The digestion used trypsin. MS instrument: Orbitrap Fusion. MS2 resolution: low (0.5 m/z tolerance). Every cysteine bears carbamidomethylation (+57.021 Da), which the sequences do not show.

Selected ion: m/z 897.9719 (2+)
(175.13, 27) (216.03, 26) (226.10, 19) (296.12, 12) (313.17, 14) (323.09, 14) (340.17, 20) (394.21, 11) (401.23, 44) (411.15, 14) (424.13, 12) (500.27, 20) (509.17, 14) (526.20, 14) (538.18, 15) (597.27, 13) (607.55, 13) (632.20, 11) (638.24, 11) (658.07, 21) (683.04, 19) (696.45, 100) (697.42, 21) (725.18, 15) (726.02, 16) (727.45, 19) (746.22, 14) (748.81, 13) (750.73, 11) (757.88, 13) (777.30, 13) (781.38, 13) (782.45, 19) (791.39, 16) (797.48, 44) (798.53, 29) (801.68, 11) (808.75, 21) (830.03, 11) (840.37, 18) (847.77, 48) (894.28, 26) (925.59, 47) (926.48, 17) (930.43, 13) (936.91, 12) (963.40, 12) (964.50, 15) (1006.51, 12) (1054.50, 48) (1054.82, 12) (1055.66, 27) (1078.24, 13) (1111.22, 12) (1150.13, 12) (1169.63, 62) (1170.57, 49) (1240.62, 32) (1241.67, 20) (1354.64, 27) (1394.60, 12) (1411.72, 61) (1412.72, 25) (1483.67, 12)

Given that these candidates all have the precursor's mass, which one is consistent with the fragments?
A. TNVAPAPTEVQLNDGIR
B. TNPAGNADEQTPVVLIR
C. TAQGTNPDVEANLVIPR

Option B, TNPAGNADEQTPVVLIR. Matched b and y fragment ions: 4 for A, 15 for B and 4 for C.

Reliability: 0.99
What each peak is: 696.45 is y6 | 1169.63 is y10 | 1411.72 is y13 | 1170.57 is y10 iso1 | 847.77 is y16^2 | 1054.50 is y9 | 925.59 is y8 | 797.48 is y7 | 401.23 is y3 | 1240.62 is y11 | 798.53 is y7 iso1 | 1354.64 is y12 | 175.13 is y1 | 216.03 is b2 | 1412.72 is y13 iso1 | 697.42 is y6 iso1 | 1241.67 is y11 iso1 | 500.27 is y4 | 926.48 is y8 iso1 | 538.18 is b6-NH3 | 313.17 is b3 | 424.13 is b5-NH3 | 296.12 is b3-NH3 | 1394.60 is b14